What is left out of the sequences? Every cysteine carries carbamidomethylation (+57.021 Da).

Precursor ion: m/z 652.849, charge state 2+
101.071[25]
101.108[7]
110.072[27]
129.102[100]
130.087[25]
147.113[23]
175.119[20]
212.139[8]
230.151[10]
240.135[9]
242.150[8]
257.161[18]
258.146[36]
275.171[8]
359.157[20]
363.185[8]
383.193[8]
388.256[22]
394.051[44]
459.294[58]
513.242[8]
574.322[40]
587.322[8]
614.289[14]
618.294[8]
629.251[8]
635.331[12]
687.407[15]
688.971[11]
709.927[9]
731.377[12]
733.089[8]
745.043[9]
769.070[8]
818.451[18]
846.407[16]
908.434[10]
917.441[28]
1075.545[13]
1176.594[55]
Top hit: KTQEMIN[Deamidated]ALQK
Estimated confidence: 99%
Calculated monoisotopic mass: 1303.6806 Da
Protein match: Sec translocon accessory complex subunit YajC (yajC, A0A0B7GY68)
Measured neutral mass: 1303.683 Da
Order taken from the database: Q3-E4
Assigned peaks:
101.071	imm Q
101.108	a1
129.102	y1-H2O
130.087	y1-NH3
147.113	y1
212.139	b2-H2O
230.151	b2
242.150	internal LQ
257.161	y2-H2O
258.146	y2-NH3
275.171	y2
359.157	internal TQE
388.256	y3
459.294	y4
574.322	y5
618.294	b5
687.407	y6
731.377	b6
818.451	y7
846.407	b7
917.441	b8
1075.545	y9
1176.594	y10

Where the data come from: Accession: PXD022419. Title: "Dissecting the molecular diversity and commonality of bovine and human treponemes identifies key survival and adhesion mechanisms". The sample: organism: Treponema phagedenis; material: cell pellet. The digesting enzyme was trypsin. Note that the instrument was Q Exactive.